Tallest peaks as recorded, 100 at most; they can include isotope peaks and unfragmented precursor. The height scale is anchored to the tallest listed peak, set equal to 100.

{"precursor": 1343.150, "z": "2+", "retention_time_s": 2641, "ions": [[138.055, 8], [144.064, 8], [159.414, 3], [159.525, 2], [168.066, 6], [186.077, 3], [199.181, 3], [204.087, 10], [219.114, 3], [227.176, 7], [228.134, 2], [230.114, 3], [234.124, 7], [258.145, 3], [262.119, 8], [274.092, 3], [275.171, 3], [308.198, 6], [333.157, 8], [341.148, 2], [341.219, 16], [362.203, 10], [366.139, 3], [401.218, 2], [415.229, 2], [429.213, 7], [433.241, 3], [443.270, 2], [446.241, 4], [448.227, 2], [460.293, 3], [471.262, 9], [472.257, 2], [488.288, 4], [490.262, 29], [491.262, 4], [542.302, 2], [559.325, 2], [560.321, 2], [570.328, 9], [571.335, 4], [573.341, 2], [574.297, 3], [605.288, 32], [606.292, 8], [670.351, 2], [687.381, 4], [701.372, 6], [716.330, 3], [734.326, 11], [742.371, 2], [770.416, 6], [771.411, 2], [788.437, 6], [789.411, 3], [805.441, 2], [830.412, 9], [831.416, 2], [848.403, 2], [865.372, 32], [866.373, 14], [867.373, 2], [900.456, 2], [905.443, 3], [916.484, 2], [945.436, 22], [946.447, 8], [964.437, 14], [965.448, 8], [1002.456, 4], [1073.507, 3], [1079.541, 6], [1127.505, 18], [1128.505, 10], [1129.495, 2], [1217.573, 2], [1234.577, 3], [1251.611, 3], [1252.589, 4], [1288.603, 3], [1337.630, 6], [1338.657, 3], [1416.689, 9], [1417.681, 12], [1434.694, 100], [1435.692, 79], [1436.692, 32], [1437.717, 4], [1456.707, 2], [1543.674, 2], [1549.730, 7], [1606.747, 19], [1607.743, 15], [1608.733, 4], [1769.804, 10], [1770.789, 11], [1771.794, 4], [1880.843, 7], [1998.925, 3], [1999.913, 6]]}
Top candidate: LLNFAQTQYGDPPIYVMEN[Deamidated]GASQK [99%]
Modified residues: deamidation on N19 | Molecular formula: C120H181N29O39S | Matched intensity: 80% | Cleavages seen: 20 of 23 | Taxon: Homo sapiens
Peak identities: y2 = 275.17, y3 = 362.20, y4 = 433.24, y5 = 490.26, y6 = 605.29, y7 = 734.33, y8 = 865.37, y9 = 964.44, y10 = 1127.51, y12 = 1337.63, y13 = 1434.69, y14 = 1549.73, y15 = 1606.75, y16 = 1769.80, y18 = 1998.93, b2 = 227.18, b3 = 341.22, b4 = 488.29, b5 = 559.33, b6 = 687.38, b7 = 788.44, b8 = 916.48, b9 = 1079.54, b11 = 1251.61, y2-17 = 258.15, y4-18 = 415.23, y5-18 = 472.26, y7-18 = 716.33, y13-18 = 1416.69, y13-17 = 1417.68, y17-17 = 1880.84, b4-17 = 471.26, b5-17 = 542.30, b6-17 = 670.35, b7-18 = 770.42, b11-17 = 1234.58, a2 = 199.18, a4 = 460.29, FA internal = 219.11, LN internal = 228.13, QT internal = 230.11, NF-28 internal = 234.12, NF internal = 262.12, PPI internal = 308.20, NFA internal = 333.16, AQTQ internal = 429.21, LNFA internal = 446.24, PPIYV internal = 570.33, PPIYVM internal = 701.37, y5 13C = 491.26, PPIYV internal 13C = 571.34, y6 13C = 606.29, y8 13C = 866.37, y8 13C2 = 867.37, y9 13C = 965.45, y10 13C = 1128.51, y13 13C = 1435.69, y13 13C2 = 1436.69, y15 13C = 1607.74, y15 13C2 = 1608.73, y18 13C = 1999.91

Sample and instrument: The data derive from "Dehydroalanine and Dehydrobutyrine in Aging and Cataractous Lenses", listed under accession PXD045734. Organism: Homo sapiens. Sample details: material: lens fiber cells; extract: urea-insoluble fraction. The digest was prepared with trypsin. For these measurements the instrument was Q Exactive and fragmentation was done by HCD.